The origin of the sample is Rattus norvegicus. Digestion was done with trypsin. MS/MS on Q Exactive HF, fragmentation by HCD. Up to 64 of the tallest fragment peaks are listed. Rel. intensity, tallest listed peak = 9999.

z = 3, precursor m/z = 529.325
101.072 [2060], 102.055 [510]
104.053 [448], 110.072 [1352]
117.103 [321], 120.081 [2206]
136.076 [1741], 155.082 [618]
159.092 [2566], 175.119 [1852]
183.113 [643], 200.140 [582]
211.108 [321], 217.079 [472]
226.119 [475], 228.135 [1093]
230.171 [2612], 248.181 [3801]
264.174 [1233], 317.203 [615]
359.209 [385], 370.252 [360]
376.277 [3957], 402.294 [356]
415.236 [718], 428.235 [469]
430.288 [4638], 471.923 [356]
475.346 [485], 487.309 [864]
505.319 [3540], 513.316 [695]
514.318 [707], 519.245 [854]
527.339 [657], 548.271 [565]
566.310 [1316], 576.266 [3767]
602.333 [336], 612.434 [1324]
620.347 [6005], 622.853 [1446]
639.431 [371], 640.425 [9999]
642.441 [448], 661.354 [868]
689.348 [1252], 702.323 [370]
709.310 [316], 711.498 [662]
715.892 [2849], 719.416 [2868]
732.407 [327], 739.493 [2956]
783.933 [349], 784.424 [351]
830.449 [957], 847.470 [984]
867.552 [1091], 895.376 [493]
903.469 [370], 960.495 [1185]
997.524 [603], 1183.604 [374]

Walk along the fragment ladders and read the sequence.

Precursor: m/z 529.325; charge: 3+; neutral mass: 1584.953 Da.

y ladder as read from the C-terminus, with water plus a proton (19.018) as the base:
y1 376.277: +357.259 = K(+229.16)
y2 505.319: +129.042 = E
y3 620.347: +115.028 = D
y4 719.416: +99.069 = V
y5 847.470: +128.054 = Q
Spacing between the final y ion and MH+: 738.49 = a gap (residues unknown)

b ladder (N-terminus first), start = proton (1.007):
b1 317.203: +316.196 = S with the terminal +229.16
b2 430.288: +113.085 = L/I
b3 527.339: +97.051 = P
b4 640.425: +113.086 = L/I
b5 739.493: +99.068 = V
b6 867.552: +128.059 = Q

Peptide match (tmt)-SLPLVQVDEK(tmt); calc. mass 1584.949 Da. The mass differences alone cannot distinguish L from I.

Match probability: 0.99
Fragment ions: b4 = 640.425 | y3 = 620.347 | b2 = 430.288 | y1 = 376.277 | y2 = 505.319 | b5 = 739.493 | y4 = 719.416 | cleaved tag = 230.171 | imm. Q = 101.072 | a4 = 612.434 | int. VQ = 228.135 | b6 = 867.552 | y5 = 847.470 | y5-NH3 = 830.449 | y2-H2O = 487.309 | y5-H2O++ = 415.236 | a5 = 711.498 | b3 = 527.339 | b1 = 317.203 | int. VQ-CO = 200.140 | imm. E = 102.055 | a2 = 402.294 | y3-H2O = 602.333